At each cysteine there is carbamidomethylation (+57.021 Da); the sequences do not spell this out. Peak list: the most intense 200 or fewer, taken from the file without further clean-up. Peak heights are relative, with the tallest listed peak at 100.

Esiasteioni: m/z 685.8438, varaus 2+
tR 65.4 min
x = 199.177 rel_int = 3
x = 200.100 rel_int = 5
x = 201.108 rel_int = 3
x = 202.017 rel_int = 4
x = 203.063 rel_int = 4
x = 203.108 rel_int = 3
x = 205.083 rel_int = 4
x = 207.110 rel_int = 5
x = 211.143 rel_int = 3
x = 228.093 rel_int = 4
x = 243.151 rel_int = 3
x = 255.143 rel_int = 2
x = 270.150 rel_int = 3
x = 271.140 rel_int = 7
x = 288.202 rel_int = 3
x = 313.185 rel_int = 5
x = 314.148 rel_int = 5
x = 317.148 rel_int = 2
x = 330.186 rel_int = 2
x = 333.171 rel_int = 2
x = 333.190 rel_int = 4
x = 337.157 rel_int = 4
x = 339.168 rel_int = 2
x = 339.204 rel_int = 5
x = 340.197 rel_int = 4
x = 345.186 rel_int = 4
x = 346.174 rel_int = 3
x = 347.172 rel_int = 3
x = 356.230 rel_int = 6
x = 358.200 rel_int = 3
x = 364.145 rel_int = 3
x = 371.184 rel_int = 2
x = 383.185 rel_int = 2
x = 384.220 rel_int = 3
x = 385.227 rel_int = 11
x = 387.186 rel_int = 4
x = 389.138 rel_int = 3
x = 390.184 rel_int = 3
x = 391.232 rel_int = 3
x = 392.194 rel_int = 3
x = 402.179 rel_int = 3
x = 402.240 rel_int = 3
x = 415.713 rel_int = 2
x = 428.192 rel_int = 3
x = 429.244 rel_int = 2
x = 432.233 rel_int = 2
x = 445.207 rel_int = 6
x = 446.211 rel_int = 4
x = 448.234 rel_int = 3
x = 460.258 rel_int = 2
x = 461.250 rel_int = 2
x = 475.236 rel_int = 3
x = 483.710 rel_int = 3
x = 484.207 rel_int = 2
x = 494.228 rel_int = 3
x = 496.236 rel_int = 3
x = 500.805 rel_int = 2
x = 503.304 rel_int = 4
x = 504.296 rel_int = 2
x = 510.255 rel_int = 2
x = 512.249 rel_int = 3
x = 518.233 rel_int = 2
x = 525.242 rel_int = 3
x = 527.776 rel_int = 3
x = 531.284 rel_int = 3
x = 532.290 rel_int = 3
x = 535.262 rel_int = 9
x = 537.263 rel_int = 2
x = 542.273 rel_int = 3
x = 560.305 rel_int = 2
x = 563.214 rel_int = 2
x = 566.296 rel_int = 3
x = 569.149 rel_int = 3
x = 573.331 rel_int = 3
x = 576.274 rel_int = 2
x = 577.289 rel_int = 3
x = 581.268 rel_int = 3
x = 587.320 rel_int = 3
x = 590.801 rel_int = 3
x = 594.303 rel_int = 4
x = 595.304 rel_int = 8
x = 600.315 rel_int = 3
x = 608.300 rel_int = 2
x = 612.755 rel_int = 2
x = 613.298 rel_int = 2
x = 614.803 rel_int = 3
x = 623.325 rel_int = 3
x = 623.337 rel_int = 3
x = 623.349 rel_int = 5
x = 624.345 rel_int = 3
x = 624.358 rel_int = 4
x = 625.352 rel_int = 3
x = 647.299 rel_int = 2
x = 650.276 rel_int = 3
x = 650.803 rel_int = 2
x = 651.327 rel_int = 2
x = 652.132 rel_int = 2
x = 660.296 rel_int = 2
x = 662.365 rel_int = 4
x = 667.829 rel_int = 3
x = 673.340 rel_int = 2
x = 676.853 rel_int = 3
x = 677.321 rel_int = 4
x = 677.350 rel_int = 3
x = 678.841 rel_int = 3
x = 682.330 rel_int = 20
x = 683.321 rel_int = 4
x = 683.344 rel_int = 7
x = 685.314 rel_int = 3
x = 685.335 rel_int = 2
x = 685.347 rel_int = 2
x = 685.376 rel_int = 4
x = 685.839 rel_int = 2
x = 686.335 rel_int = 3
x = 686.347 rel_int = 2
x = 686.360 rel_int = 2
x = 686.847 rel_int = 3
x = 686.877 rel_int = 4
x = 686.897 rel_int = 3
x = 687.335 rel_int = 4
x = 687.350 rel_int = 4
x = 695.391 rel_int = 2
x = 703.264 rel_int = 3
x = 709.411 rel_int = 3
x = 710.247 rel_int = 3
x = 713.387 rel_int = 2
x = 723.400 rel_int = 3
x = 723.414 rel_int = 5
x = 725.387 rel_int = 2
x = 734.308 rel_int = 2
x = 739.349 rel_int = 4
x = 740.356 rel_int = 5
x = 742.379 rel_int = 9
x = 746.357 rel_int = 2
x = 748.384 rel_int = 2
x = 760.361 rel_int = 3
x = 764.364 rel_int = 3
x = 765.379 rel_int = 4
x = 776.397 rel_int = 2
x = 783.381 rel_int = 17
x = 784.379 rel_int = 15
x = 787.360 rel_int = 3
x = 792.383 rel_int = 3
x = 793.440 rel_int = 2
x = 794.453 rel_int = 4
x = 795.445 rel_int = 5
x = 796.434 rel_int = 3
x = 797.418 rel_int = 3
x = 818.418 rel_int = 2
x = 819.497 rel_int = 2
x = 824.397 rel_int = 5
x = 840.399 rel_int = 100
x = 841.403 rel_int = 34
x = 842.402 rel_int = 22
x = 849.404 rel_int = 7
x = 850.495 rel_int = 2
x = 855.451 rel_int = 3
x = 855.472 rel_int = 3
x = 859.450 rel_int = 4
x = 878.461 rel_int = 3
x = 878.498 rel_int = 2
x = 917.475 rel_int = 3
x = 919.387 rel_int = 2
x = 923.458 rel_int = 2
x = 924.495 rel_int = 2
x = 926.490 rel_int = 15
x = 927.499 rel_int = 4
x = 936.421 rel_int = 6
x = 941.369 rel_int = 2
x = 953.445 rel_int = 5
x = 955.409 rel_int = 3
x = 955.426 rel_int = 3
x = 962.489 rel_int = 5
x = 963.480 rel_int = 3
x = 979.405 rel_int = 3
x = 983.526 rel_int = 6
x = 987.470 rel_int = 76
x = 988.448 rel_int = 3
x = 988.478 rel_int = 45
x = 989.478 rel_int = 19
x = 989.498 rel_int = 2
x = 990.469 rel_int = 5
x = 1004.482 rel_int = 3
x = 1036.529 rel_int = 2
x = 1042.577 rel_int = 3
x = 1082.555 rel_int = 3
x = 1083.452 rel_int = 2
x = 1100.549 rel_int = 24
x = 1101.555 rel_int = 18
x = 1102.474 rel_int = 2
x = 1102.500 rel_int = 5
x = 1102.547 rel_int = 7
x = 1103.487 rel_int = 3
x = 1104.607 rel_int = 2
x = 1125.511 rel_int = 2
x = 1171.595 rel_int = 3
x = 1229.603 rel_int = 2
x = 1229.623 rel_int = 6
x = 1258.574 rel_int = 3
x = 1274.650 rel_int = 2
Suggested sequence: AAGALFGTFSCLR
Chance of being right: 99%
Modifications: only the fixed ones | Chemical formula: C61H95N17O17S | Theoretical neutral mass: 1369.6813 Da | Precursor mass error: -6.0 ppm | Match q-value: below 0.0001 | Protein: Reactive oxygen species modulator 1 (ROMO1, P60602) | Organism: Homo sapiens | Precursor neutral mass: 1369.673 Da | Cleavage: one end was not made by the enzyme
Fragment matches:
* 200.100 = b3
* 271.140 = b4
* 288.202 = y2
* 313.185 = AGAL internal
* 356.230 = a5
* 383.185 = y6-H2O++
* 384.220 = b5
* 392.194 = y6++
* 448.234 = y3
* 518.233 = y4-NH3
* 531.284 = b6
* 535.262 = y4
* 542.273 = y9-NH3++
* 577.289 = y10-H2O++
* 614.803 = y11++
* 677.321 = p-NH3++
* 682.330 = y5
* 765.379 = y6-H2O
* 783.381 = y6
* 784.379 = y6 isotope
* 818.418 = b9-H2O
* 840.399 = y7
* 841.403 = y7 isotope
* 842.402 = y7 2nd isotope
* 923.458 = b10
* 987.470 = y8
* 988.478 = y8 isotope
* 989.478 = y8 2nd isotope
* 1082.555 = y9-H2O
* 1100.549 = y9
* 1101.555 = y9 isotope
* 1171.595 = y10

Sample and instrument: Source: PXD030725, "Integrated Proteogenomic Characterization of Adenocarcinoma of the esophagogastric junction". The sample is from Homo sapiens. Digestion enzyme: trypsin. Instrument used: autoflex.